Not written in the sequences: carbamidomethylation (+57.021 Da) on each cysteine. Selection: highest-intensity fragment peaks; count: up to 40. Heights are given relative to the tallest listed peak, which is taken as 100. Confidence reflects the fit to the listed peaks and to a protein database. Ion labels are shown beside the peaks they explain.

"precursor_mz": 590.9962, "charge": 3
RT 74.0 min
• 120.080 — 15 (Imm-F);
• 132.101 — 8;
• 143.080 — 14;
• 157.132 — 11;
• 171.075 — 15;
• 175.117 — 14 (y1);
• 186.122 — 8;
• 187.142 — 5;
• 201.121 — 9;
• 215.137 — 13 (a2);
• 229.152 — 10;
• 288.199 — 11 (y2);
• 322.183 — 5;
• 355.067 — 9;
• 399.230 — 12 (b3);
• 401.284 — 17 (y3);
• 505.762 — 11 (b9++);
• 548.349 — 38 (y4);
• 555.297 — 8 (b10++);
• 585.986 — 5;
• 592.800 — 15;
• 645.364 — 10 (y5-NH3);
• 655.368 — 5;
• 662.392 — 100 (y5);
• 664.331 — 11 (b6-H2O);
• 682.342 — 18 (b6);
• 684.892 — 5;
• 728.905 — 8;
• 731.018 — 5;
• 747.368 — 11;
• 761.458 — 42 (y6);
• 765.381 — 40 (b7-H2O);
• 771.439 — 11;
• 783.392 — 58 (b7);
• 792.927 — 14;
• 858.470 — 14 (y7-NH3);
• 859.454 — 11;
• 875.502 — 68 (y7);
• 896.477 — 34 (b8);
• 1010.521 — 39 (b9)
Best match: ELRPGETLNVNFLLR (prob. 99%)
Elemental formula: C79H131N23O23; Calculated mass: 1769.9788 Da; Intensity explained: 76%; Bonds covered: 10 of 14; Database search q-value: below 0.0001; Taxon: Homo sapiens; Cleavage: one end was not made by the enzyme; Residues whose order the peaks leave open: E1-R3, P4-E6

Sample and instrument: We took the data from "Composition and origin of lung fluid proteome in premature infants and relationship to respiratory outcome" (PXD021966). This one is from Homo sapiens. Conditions of this sample: material: tracheal aspirate; clinical group: intubated premature infant with lung injury. Digestion enzyme: trypsin. Fragmentation: HCD; instrument: Q Exactive.